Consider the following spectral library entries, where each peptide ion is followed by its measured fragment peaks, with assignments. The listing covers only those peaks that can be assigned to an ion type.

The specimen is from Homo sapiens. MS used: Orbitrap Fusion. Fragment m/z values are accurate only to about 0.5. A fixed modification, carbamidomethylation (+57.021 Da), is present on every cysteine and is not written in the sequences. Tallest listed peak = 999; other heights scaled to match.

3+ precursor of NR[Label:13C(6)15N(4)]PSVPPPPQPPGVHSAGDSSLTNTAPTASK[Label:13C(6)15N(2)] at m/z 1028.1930
242.11	156	y2
313.15	153	y3
331.26	342	b6++
379.64	298	b7++
428.31	207	b8++
511.30	645	y5
512.29	197	y5 iso1
536.31	165	a5
564.39	688	b5
565.33	172	b5 iso1
582.44	225	y6
716.22	230	b14++
784.57	239	b15++
834.60	151	b25+++ or y26-H2O+++
854.43	154	b17-H2O++
949.60	184	b19++
1002.20	866	y21++
1022.58	458	parent-H2O+++
1080.54	999	b10
1081.53	636	b10 iso1
1160.53	199	b11-NH3
1168.54	244	y12-NH3
1169.54	153	y12-NH3 iso1
1260.31	325	y26++
1286.81	284	b26++
1428.64	176	y15
1430.61	161	b14
Confidence in the match: 99%

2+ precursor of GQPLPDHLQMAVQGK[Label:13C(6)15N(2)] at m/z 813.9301
137.10	317	y1-H2O
155.06	232	y1
169.06	344	b2-NH3
186.04	998	b2
212.11	537	y2
283.15	406	b3
322.12	257	y3-H2O
340.18	239	y3
439.23	178	y4
510.38	324	y5 or y9++
591.28	169	b6-NH3
616.53	999	y11++
641.44	187	y6
708.30	178	b13++
721.62	349	y13++
769.39	223	y7
882.47	184	y8
1019.48	201	y9
1214.57	200	y11-NH3
1231.55	951	y11
1232.54	554	y11 iso1
1287.55	152	b12
1441.66	215	y13
1442.67	178	y13 iso1
Confidence in the match: 99%

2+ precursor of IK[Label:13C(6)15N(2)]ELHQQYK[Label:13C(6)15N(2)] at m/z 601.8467
136.11	90	imm(Y)
137.09	999	y1-H2O
155.08	122	y1
250.17	83	b2
300.19	28	y2-H2O
318.16	99	y2
361.25	44	b3-H2O
379.22	160	b3
428.22	45	y3-H2O
429.23	63	y3-NH3
446.26	71	y3
477.31	31	y7++
536.50	86	y8-H2O++
545.27	223	y8++
556.26	76	y4-H2O
557.26	132	y4-NH3
558.24	30	y4-NH3 iso1
574.32	110	y4
575.28	40	y4 iso1
629.34	40	b5
711.36	222	y5
712.39	82	y5 iso1
757.39	30	b6
824.41	162	y6
825.41	62	y6 iso1
885.50	28	b7
935.46	94	y7-H2O
953.47	335	y7
954.47	203	y7 iso1
1089.54	66	y8
1090.49	33	y8 iso1
Confidence in the match: 99%

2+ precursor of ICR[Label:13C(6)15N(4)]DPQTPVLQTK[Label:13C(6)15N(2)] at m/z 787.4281
137.09	802	y1-H2O
155.11	424	y1
256.16	965	y2
384.25	423	y3
412.19	245	a3
432.38	217	b7-H2O++
440.30	214	b3
497.32	546	y4
530.33	226	b9-H2O++
555.28	999	b4
556.36	389	b4 iso1
596.07	251	b10++
693.43	561	y6
694.47	228	y6 iso1
778.63	831	parent-H2O++
780.42	475	b6
863.41	366	b7-H2O
881.38	941	b7
882.37	322	b7 iso1
1019.58	425	y9
1077.47	990	b9
1078.44	478	b9 iso1
1190.56	677	b10
1318.62	416	b11
1419.63	224	b12
Confidence in the match: 99%

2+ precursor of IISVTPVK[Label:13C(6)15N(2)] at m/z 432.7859
137.08	999	y1-H2O
155.04	686	y1
199.14	913	a2
209.04	107	b2-H2O
227.09	237	b2
254.09	116	y2
351.18	927	y3
352.16	109	y3 iso1
395.19	138	b4-H2O
452.25	233	y4
621.34	107	y6-NH3
638.38	506	y6
639.35	165	y6 iso1
751.41	124	y7
Confidence in the match: 99%